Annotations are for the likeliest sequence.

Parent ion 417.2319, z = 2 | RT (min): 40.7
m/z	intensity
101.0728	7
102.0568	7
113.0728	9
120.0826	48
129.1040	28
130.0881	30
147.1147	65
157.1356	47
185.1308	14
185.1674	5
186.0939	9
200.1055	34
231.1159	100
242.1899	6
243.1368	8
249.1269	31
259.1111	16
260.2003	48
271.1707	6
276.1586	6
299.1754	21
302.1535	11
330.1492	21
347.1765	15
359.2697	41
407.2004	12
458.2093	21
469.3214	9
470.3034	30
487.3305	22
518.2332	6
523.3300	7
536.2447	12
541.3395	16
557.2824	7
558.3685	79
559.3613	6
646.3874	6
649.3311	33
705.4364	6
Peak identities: {"147.1147": "y1 +K", "276.1586": "y2 +E", "407.2004": "y3 +M", "536.2447": "y4 +E", "649.3311": "y5 +L", "185.1308": "b2 +AL", "129.1040": "y1-H2O", "130.0881": "y1-NH3", "518.2332": "y4-H2O", "157.1356": "a2", "102.0568": "immonium E"}
Best candidate: ALLEMEK (confidence 99%)
Molecular formula: C36H64N8O12S
Calculated mass: 832.4364 Da
Protein: Phenylalanine--tRNA ligase alpha subunit (pheS, A0AAW9K7Y8)
Residues: 79-85
Measured neutral mass: 832.449 Da
Residues whose order the peaks leave open: A1-L2

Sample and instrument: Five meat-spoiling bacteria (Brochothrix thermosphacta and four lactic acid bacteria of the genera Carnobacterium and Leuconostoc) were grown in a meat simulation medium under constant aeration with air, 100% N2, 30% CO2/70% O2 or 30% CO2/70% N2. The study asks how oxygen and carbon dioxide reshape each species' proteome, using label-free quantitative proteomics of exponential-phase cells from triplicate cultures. Conditions of this sample: material: bacterial cells; medium: meat simulation medium; time: exponential growth phase. Proteolysis was carried out with trypsin. Fragmentation: HCD; instrument: Q Exactive HF-X.